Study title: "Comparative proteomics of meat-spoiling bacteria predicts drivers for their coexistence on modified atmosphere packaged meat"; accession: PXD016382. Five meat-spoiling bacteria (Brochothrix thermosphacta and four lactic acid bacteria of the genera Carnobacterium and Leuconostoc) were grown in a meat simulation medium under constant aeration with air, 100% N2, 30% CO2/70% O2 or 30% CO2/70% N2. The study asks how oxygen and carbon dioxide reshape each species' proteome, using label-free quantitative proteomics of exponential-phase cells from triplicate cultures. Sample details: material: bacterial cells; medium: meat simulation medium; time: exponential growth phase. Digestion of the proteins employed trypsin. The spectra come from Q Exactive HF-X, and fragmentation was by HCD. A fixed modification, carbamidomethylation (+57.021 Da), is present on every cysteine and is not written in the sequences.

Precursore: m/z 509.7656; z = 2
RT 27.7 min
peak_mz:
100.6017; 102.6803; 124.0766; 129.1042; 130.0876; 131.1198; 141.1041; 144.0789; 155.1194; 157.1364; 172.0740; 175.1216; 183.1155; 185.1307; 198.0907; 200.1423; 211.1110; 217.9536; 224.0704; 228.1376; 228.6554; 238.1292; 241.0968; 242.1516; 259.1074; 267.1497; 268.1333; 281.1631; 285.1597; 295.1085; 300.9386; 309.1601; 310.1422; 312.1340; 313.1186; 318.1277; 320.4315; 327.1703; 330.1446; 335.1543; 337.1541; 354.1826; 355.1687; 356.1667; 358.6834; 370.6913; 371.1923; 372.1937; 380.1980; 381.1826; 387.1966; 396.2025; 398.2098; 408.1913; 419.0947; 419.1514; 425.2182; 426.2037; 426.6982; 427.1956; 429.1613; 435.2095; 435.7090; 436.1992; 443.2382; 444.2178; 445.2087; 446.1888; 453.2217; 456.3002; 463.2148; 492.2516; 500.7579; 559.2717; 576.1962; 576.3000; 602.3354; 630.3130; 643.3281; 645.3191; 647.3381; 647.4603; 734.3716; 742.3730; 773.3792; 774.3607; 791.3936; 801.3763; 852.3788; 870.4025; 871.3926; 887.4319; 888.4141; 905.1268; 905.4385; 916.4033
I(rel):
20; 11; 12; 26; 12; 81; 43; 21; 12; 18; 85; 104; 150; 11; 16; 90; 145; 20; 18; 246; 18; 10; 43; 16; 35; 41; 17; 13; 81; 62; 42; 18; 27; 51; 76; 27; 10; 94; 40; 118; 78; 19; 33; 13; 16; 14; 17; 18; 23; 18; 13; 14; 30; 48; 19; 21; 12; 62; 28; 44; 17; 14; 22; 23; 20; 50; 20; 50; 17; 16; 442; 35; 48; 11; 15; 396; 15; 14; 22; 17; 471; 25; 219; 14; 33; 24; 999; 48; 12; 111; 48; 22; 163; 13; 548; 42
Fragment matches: 175.1216 y1, 335.1543 y2, 463.2148 y3, 576.3000 y4, 647.3381 y5, 734.3716 y6, 791.3936 y7, 396.2025 y7 2+, 905.4385 y8, 453.2217 y8 2+, 228.1376 b2, 285.1597 b3, 372.1937 b4, 318.1277 y2-NH3, 446.1888 y3-NH3, 559.2717 y4-NH3, 630.3130 y5-NH3, 358.6834 y6-H2O 2+, 773.3792 y7-H2O, 774.3607 y7-NH3, 387.1966 y7-H2O 2+, 887.4319 y8-H2O, 888.4141 y8-NH3, 444.2178 y8-H2O 2+, 211.1110 b2-NH3, 267.1497 b3-H2O, 268.1333 b3-NH3, 354.1826 b4-H2O, 355.1687 b4-NH3, 425.2182 b5-H2O, 426.2037 b5-NH3, 200.1423 a2, 500.7579 precursor-H2O 2+, 144.0789 internal NG-CO, 157.1364 internal AI-CO, 172.0740 internal NG, 185.1307 internal AI, 241.0968 internal NGS-H2O, 242.1516 internal IQ, 259.1074 internal NGS, 330.1446 internal NGSA
Peptide matches:
#1 INGSAIQCR (almost certain)
Elemental formula: C40H71N15O14S
Monoisotopic mass: 1017.5026 Da